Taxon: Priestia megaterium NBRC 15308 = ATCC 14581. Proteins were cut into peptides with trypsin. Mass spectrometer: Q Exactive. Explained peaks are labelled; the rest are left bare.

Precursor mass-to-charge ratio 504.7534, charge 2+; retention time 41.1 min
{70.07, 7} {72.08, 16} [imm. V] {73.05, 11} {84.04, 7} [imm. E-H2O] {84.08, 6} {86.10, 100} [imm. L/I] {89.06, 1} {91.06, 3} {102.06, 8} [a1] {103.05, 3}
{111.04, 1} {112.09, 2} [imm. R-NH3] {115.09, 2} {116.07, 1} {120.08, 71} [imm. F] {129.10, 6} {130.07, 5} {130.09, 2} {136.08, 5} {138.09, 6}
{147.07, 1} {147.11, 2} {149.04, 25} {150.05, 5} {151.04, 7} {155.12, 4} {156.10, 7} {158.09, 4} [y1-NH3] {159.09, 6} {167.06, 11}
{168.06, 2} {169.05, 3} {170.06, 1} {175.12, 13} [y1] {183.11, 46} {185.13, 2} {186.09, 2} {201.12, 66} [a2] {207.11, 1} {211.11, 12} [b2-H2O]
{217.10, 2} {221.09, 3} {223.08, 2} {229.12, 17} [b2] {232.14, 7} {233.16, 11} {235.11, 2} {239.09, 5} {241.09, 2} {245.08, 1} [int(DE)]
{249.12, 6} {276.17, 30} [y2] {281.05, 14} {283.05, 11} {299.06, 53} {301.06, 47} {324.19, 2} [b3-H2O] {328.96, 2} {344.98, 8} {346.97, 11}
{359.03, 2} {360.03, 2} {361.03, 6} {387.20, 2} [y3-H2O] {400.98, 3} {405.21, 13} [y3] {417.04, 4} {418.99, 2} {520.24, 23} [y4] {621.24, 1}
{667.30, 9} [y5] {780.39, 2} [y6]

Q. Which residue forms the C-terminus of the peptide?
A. Arginine, R.

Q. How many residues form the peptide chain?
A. A total of 8 residues.

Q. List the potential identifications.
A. EVLFDETR (0.99)